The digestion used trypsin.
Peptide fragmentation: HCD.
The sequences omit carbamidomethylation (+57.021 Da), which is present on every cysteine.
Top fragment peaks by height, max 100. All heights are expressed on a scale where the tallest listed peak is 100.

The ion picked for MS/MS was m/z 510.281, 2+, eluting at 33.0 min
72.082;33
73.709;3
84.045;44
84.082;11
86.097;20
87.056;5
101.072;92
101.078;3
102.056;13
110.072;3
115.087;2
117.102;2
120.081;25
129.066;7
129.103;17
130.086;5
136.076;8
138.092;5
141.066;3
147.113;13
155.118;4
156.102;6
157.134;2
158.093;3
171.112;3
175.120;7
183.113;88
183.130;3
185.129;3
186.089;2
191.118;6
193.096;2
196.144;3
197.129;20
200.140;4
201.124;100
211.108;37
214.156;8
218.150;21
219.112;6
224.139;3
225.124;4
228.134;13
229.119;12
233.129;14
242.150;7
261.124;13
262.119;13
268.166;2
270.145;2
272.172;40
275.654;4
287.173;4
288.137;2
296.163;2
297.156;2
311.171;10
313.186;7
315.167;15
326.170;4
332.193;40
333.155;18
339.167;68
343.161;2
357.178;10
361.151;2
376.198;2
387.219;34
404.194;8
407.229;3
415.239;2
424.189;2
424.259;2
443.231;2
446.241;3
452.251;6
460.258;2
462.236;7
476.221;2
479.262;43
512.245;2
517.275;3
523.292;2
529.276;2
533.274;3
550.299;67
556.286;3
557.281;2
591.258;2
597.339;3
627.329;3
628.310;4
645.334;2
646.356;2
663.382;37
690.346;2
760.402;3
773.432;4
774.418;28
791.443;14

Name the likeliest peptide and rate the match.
{"EVQLAFNAK": "secure"}

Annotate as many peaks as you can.
72.082 (Imm-V) | 84.045 (Imm-E-H2O) | 84.082 (Imm-K-NH3) | 86.097 (Imm-L/I) | 87.056 (Imm-N) | 101.072 (Imm-Q) | 102.056 (a1+) | 120.081 (Imm-F) | 129.103 (y1-H2O+) | 130.086 (y1-NH3+) | 147.113 (y1+) | 157.134 (int. LA-CO) | 158.093 (int. NA-CO) | 185.129 (int. LA) | 186.089 (int. NA) | 191.118 (int. AF-CO) | 200.140 (y2-H2O+) | 201.124 (a2+) | 211.108 (b2-H2O+) | 214.156 (int. QL-CO) | 218.150 (y2+) | 219.112 (int. AF) | 228.134 (int. VQ) | 229.119 (b2+) | 242.150 (int. QL) | 262.119 (int. FN) | 275.654 (y5++) | 313.186 (int. QLA) | 315.167 (y3-NH3+) | 332.193 (y3+) | 333.155 (int. AFN) | 339.167 (b3-H2O+) | 357.178 (b3+) | 404.194 (int. AFNA) | 446.241 (int. LAFN) | 452.251 (b4-H2O+) | 460.258 (int. QLAF) | 462.236 (y4-NH3+) | 479.262 (y4+) | 523.292 (b5-H2O+) | 533.274 (y5-NH3+) | 550.299 (y5+) | 646.356 (y6-NH3+) | 663.382 (y6+) | 774.418 (y7-NH3+) | 791.443 (y7+)

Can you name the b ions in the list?
b2 and b3.

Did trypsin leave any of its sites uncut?
No, none.